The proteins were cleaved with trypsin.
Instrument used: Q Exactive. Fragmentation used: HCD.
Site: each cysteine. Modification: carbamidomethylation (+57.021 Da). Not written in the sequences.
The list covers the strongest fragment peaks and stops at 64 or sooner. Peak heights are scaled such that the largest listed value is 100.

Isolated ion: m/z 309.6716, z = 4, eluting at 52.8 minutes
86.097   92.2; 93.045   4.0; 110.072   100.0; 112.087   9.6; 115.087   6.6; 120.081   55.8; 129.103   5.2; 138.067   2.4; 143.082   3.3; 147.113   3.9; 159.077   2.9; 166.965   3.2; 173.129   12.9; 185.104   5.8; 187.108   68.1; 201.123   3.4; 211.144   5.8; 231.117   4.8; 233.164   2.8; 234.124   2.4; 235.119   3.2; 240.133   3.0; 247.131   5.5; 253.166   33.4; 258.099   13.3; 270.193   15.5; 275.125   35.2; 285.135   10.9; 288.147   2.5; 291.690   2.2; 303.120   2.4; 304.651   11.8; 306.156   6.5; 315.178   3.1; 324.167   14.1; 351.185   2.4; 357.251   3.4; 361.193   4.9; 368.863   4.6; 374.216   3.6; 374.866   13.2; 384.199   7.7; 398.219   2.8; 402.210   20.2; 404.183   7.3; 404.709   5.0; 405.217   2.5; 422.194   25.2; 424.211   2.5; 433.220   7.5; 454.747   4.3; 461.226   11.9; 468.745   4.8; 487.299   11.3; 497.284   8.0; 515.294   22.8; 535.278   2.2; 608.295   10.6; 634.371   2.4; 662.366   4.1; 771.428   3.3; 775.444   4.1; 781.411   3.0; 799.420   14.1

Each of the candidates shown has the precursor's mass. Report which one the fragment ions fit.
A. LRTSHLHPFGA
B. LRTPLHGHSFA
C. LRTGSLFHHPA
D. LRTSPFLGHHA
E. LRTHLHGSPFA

C
Ion matches (b and y): 3 for A, 4 for B, 13 for C, 3 for D and 3 for E.

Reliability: 0.99
Fragment ions: 86.097: Imm-L/I, 110.072: Imm-H, 112.087: Imm-R-NH3, 120.081: Imm-F, 159.077: int(TG), 173.129: int(SL-CO), 187.108: y2, 201.123: int(SL), 231.117: y4 2+, 235.119: int(HP), 247.131: int(HH-CO), 253.166: b2-NH3, 270.193: b2, 275.125: int(HH), 285.135: int(FH), 304.651: y5 2+, 306.156: y3-H2O, 315.178: int(RTG), 324.167: y3, 361.193: y6 2+, 374.866: y10 3+, 398.219: int(LFH), 402.210: int(RTGS), 404.709: y7 2+, 405.217: int(GSLF), 422.194: int(FHH), 424.211: y8-H2O 2+, 433.220: y8 2+, 461.226: y4, 487.299: a5, 497.284: b5-H2O, 515.294: b5, 535.278: int(LFHH), 608.295: y5, 775.444: b7